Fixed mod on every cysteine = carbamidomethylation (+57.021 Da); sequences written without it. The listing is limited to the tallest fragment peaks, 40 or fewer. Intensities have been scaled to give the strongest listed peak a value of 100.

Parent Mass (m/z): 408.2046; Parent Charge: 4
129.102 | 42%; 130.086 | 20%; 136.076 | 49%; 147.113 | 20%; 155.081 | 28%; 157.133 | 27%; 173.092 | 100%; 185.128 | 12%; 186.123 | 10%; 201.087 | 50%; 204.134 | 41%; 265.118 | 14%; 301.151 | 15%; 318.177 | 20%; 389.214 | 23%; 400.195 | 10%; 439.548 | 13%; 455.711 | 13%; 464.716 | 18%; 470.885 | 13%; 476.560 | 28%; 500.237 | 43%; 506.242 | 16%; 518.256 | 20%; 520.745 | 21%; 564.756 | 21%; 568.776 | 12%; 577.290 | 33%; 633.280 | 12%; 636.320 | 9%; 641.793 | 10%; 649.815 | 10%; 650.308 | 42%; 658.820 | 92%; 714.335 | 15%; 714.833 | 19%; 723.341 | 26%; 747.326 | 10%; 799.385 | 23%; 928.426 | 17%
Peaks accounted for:
147.11,y1
204.13,y2
318.18,y3
389.21,y4
518.26,y5
633.28,y6
747.33,y7
520.75,y9^2
577.29,y10^2
658.82,y11^2
439.55,y11^3
723.34,y12^2
506.24,y13^3
185.13,b2
129.10,y1-H2O
130.09,y1-NH3
186.12,y2-H2O
301.15,y3-NH3
568.78,y10-NH3^2
649.82,y11-H2O^2
650.31,y11-NH3^2
714.34,y12-H2O^2
714.83,y12-NH3^2
157.13,a2
173.09,internal AE-CO
201.09,internal AE
136.08,Y immonium
Candidates:
1) LAEYIRHNDEANGK: 0.99
Modified residues: none
Monoisotopic mass: 1628.7907 Da
Matched intensity: 76%
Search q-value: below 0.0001
From protein: Protein purity of essence (LOC113494523, A0A7E5VK81)
Residues: 5201-5214
Species: Trichoplusia ni

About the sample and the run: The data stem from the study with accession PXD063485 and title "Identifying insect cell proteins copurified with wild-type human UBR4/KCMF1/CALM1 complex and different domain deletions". Sampled organism(s): Trichoplusia ni. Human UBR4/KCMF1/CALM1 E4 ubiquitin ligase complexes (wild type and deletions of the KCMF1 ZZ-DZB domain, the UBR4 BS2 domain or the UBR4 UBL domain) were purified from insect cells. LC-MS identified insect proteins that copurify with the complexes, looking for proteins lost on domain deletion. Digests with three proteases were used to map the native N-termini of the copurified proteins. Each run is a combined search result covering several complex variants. Sample details: strain: High Five cells; material: purified recombinant human UBR4/KCMF1/CALM1 complex with copurified insect proteins; extract: HisTrap affinity and size-exclusion purification. The sample was digested using trypsin. Instrument = Orbitrap Exploris 480; fragmentation = HCD.